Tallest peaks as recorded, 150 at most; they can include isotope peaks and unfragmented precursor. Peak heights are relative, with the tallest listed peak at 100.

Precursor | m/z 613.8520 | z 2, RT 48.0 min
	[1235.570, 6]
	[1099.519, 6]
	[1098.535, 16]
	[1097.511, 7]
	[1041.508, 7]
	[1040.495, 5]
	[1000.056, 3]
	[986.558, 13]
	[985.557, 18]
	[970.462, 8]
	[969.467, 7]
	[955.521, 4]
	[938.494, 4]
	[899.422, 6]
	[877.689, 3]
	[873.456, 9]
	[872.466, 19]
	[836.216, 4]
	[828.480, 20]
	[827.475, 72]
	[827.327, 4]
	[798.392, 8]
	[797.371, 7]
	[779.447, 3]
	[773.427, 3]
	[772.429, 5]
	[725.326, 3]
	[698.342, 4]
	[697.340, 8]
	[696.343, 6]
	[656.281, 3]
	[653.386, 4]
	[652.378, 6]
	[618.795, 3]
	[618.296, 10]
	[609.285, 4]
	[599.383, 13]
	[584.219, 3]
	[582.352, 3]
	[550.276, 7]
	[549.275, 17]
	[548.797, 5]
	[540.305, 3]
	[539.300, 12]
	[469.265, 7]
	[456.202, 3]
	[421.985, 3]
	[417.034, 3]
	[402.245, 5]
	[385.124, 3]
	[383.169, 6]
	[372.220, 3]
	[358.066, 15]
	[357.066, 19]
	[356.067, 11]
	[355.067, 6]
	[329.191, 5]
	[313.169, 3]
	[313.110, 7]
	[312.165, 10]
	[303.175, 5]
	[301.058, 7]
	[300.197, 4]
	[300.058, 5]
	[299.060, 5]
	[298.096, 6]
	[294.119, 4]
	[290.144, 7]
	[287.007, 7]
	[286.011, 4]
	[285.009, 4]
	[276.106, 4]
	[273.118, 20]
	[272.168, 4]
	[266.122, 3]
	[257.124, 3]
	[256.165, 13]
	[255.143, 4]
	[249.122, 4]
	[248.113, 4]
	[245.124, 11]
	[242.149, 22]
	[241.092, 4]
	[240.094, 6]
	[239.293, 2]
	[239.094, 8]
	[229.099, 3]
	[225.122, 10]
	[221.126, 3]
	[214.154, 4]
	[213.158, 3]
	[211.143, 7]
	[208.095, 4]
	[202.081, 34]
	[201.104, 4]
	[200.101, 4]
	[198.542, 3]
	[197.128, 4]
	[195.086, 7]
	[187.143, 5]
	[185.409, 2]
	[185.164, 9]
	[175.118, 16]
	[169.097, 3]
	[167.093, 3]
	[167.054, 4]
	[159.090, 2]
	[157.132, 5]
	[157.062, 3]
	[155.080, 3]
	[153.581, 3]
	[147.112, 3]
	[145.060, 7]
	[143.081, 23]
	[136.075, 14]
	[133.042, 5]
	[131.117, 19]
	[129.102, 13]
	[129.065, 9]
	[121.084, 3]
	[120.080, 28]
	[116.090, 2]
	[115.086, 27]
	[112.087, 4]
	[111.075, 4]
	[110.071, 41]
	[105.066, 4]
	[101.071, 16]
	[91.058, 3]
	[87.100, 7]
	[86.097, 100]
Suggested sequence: LQLGYLHVQR (prob. 0.99)
Intensity explained: 29% | Backbone bonds with an ion: 7 of 9 | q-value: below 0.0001 | From protein: N-ethylmaleimide reductase (nemA, A0A0K2G676) | Species: Nitrospira moscoviensis | Residues whose order the peaks leave open: L1-Q2, G4-Y5
Peaks accounted for: 175.118 (y1), 303.175 (y2), 402.245 (y3), 539.300 (y4), 652.378 (y5), 872.466 (y7), 985.557 (y8), 242.149 (b2), 548.797 (y9-NH3²⁺), 225.122 (b2-NH3), 214.154 (a2), 86.097 (L/I immonium), 101.071 (Q immonium), 110.071 (H immonium), 112.087 (R-NH3 immonium), 136.075 (Y immonium), 87.100 (L/I immonium M+1), 111.075 (H immonium M+1), 540.305 (y4 M+1), 653.386 (y5 M+1), 986.558 (y8 M+1)
Further peaks fit a co-eluting peptide: AALVSC[Carbamidomethyl]HGAATTFGYGPR/3 at m/z 612.63, with 143.081 (b2), 256.165 (b3), 272.168 (y2), 329.191 (y3), 549.275 (y5), 696.343 (y6), 969.467 (y9)

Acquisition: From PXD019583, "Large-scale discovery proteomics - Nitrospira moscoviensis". The sample is from Nitrospira moscoviensis. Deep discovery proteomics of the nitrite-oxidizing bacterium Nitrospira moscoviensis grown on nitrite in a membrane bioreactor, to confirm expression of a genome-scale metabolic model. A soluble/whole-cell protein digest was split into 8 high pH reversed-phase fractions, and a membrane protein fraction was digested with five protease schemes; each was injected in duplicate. The sample: run type: fraction series; strain: M-1; genome: NZ_CP011801.1; material: cells; medium: NOB mineral salts medium with nitrite; setting: membrane bioreactor, steady state; extract: soluble protein fraction, high pH reversed-phase fractionated; fraction: high pH fraction 6. Proteins were digested with trypsin. Instrument | Q Exactive.